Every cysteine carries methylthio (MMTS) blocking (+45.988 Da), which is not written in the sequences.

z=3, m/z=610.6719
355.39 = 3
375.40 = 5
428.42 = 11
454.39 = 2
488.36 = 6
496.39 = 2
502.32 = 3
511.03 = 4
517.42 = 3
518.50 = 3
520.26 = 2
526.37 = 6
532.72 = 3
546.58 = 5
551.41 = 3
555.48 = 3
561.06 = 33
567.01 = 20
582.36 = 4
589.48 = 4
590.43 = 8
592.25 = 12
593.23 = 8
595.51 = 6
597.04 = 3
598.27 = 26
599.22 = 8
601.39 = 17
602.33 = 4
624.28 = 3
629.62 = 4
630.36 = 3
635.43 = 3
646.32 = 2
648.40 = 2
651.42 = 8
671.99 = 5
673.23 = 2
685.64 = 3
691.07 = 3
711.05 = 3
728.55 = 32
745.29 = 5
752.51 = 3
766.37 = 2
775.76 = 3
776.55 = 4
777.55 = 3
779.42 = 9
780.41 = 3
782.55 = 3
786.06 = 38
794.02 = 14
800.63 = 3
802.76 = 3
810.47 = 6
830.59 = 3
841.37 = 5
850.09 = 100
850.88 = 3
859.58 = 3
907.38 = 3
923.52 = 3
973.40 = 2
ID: GLKEGLPDLQQYLDKL, 0.99
Modifications: none
Elemental formula: C83H136N20O26
Theoretical neutral mass: 1828.9935 Da
Precursor error: +0.2 ppm
Intensity explained: 55%
Cleavages seen: 10 of 15
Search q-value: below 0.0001
Protein: Elongation factor 2 (BEMITA_LOCUS321, A0A7S5LK64)
Location: 829-844
Protein's organism: Bemisia tabaci
Assignments: 428.42 = b_4, 488.36 = y_4, 526.37 = b_10 2+, 567.01 = b_15 3+, 590.43 = b_11 2+, 598.27 = b_6, 599.22 = b_6 iso1, 651.42 = y_5, 728.55 = b_13 2+, 779.42 = y_6, 780.41 = y_6 iso1, 786.06 = b_14 2+, 810.47 = b_8, 850.09 = b_15 2+, 923.52 = b_9

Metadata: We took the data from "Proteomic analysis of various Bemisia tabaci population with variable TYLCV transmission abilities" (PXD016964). This sample is of Bemisia tabaci origin. The sample: material: whole adult insects; medium: cotton seedlings. The protease here was trypsin. Instrument: LTQ Orbitrap Velos. Fragment tolerance: 0.5 m/z.